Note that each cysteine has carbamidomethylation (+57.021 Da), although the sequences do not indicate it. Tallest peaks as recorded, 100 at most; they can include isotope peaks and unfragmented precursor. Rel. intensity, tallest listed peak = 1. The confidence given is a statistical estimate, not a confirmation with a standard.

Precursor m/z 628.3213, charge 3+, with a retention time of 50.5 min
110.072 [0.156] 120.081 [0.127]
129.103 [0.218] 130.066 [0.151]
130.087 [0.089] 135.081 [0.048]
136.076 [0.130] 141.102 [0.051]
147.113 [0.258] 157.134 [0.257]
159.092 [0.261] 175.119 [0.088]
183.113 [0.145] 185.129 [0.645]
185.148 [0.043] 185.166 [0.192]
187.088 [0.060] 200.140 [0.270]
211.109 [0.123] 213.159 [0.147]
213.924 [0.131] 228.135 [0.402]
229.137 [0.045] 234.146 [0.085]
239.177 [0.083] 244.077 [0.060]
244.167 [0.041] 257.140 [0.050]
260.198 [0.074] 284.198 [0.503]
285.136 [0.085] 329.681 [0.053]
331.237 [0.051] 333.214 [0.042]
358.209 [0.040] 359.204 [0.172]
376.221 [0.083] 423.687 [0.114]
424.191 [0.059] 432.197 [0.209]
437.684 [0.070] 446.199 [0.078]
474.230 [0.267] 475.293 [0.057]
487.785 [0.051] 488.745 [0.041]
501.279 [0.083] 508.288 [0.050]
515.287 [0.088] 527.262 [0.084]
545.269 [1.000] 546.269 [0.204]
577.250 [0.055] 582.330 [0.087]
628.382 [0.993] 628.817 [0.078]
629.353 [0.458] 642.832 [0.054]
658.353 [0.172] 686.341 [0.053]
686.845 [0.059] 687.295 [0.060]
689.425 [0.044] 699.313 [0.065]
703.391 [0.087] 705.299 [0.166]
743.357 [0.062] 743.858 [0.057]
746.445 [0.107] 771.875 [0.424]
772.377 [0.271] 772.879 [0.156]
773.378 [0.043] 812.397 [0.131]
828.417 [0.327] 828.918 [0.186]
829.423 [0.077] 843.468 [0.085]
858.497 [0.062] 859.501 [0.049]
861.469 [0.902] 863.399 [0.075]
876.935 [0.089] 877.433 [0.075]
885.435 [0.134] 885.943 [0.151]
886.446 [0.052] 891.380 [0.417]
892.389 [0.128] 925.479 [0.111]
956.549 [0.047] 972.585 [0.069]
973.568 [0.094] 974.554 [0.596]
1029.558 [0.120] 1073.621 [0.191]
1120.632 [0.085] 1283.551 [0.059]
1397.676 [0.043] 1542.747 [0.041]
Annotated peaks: 147.11 -> y1 +K, 260.20 -> y2 +L, 331.24 -> y3 +A, 642.83 -> y10++, 686.34 -> y11++ +S, 743.36 -> y12++ +N, 1542.75 -> y13 +G, 771.88 -> y13++, 828.42 -> y14++ +I, 885.44 -> y15++ +N, 228.14 -> b2 +IN, 812.40 -> b14++, 129.10 -> y1-H2O, 130.09 -> y1-NH3, 861.47 -> y7-NH3, 876.94 -> y15-NH3++, 211.11 -> b2-NH3, 200.14 -> a2, 136.08 -> Imm-Y, 229.14 -> b2 iso1, 686.85 -> y11++ iso1, 743.86 -> y12++ iso1, 772.38 -> y13++ iso1, 772.88 -> y13++ iso2, 773.38 -> y13++ iso3, 828.92 -> y14++ iso1, 829.42 -> y14++ iso2, 877.43 -> y15-NH3++ iso1, 885.94 -> y15++ iso1, 886.45 -> y15++ iso2
Call: INIGNSYENRPMYALK, 0.99
PTMs: none; Molecular formula: C83H131N23O25S; Calculated monoisotopic mass: 1881.9407 Da; Error: +0.7 ppm; Explained intensity: 32%; Source protein: Carboxypeptidase A4 (cpa4, Q6GMH9); Species: Danio rerio; Measured neutral mass: 1881.942 Da

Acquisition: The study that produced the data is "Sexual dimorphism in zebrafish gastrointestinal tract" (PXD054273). Taxon: Danio rerio. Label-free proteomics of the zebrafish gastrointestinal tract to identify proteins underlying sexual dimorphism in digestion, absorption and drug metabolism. Recorded for this sample: material: gastrointestinal tract. Proteins were proteolysed with trypsin. Run on Q Exactive HF, fragmented with HCD.